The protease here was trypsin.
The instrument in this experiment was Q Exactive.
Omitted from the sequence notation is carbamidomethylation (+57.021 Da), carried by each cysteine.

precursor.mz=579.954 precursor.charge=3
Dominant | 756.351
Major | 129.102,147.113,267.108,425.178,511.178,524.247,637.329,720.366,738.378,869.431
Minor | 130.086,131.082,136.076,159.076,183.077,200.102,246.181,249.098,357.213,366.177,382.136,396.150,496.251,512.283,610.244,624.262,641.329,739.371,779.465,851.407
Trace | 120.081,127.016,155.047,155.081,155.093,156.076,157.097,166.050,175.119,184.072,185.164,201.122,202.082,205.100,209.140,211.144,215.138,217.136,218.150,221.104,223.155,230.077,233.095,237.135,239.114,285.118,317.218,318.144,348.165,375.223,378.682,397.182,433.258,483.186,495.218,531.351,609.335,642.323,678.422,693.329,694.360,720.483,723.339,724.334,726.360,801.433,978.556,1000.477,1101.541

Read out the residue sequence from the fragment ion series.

The precursor at m/z 579.954, charge 3+, has a neutral mass of 1736.840 Da.

y series, C-terminal residue first, counted from water plus a proton (19.018):
y1 147.113: +128.095 = K
y2 246.181: +99.068 = V
y3 375.223: +129.042 = E
y4 512.283: +137.060 = H
y5 641.329: +129.046 = E
y6 756.351: +115.022 = a gap consistent with D
y8 1000.477: +244.126 = perhaps F + P, or L/I + M (order unknown)
Difference between MH+ and the last y ion: 737.37 = unidentified residues

b series read N-terminus first; origin at a proton (1.007):
b2 159.076: +158.069 = perhaps A + S, or G + T (order unknown)
b4 425.178: +266.102 = perhaps E + H (order unknown)
b5 524.247: +99.069 = V
b6 637.329: +113.082 = L/I
b7 738.378: +101.049 = T

Partial sequence: [gap 158.069][gap 266.102]VLT[gap 244.126][gap 115.022]EHEVK. L is written for L/I.

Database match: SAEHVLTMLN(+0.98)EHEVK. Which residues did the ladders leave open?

SA accounts for the 158.069 gap (calc. 158.069).
EH accounts for the 266.102 gap (calc. 266.102).
ML accounts for the 244.126 gap (calc. 244.125).
N(+0.98) accounts for the 115.022 gap (calc. 115.027).
Calculated mass 1736.840 Da; observed 1736.840 Da.

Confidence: 0.99
Interpreted peaks:
147.113  y1
246.181  y2
375.223  y3
512.283  y4
641.329  y5
756.351  y6
378.682  y6++
1000.477  y8
159.076  b2
425.178  b4
524.247  b5
637.329  b6
738.378  b7
129.102  y1-H2O
130.086  y1-NH3
357.213  y3-H2O
720.366  b7-H2O
851.407  b8-H2O
131.082  a2
397.182  a4
496.251  a5
609.335  a6
869.431  p++
205.100  internal-TM-CO
209.140  internal-HV-CO
215.138  internal-LT
233.095  internal-TM
237.135  internal-HV
239.114  internal-EH-CO
249.098  internal-EH-H2O
267.108  internal-EH
348.165  internal-EHV-H2O
366.177  internal-EHV
382.136  internal-N(+0.98)EH
396.150  internal-EHE
495.218  internal-LN(+0.98)EH
511.178  internal-N(+0.98)EHE